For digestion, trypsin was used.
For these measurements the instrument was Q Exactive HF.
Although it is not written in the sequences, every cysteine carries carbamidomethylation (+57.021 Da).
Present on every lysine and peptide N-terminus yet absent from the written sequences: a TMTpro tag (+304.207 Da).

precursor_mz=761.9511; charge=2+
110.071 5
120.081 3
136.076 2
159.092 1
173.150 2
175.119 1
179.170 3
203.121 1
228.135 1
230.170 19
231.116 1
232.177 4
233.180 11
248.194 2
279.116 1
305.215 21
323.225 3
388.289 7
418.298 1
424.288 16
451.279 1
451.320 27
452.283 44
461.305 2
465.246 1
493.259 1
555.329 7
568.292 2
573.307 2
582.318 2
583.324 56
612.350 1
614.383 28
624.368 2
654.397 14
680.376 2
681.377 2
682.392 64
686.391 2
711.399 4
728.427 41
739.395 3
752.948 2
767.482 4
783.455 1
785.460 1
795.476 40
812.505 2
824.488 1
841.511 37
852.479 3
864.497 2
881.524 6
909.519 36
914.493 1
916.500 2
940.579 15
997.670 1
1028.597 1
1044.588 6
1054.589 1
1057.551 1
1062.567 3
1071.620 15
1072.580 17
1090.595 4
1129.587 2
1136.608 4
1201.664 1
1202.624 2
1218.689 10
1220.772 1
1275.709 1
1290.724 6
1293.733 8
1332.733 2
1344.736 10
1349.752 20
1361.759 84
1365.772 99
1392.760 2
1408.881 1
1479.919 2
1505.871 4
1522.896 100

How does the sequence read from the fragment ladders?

Given a precursor m/z of 761.9511 and a charge of 2+, the neutral mass equals 1521.888 Da.

For the y series, read from the C-terminus and start from water plus a proton (19.018):
y1 451.320: +432.302 = K(+304.21)
y2 614.383: +163.063 = Y
y3 728.427: +114.044 = N
y4 841.511: +113.084 = L/I
y5 940.579: +99.068 = V
y6 1071.620: +131.041 = M
Subtract the last y ion from the whole peptide (MH+): 451.27 = F with the terminal +304.21

For the b series, read from the N-terminus and start from a proton (1.007):
b1 452.283: +451.276 = F with the terminal +304.21
b2 583.324: +131.041 = M
b3 682.392: +99.068 = V
b4 795.476: +113.084 = L/I
b5 909.519: +114.043 = N
b6 1072.580: +163.061 = Y
Going from the last b ion to the whole peptide (MH+ minus water): 432.30 = K(+304.21)

Matched peptide: FMVLNYK. Calculated mass: 1521.887 Da. The steps do not tell L from I, so the letters chosen there are not shown by the ladders.

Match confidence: near certain, 99%
Labelled peaks: y_1 = 451.320, y_2 = 614.383, y_3 = 728.427, y_4 = 841.511, y_5 = 940.579, y_6 = 1071.620, b_1 = 452.283, b_2 = 583.324, b_3 = 682.392, b_4 = 795.476, b_5 = 909.519, b_6 = 1072.580, y_3-NH3 = 711.399, y_4-NH3 = 824.488, a_1 = 424.288, a_2 = 555.329, a_3 = 654.397, a_4 = 767.482, a_5 = 881.524, a_6 = 1044.588, p-H2O++ = 752.948, p = 1522.896, int. MV-CO = 203.121, int. LN = 228.135, int. MV = 231.116, immonium F = 120.081, immonium Y = 136.076, whole tag = 305.215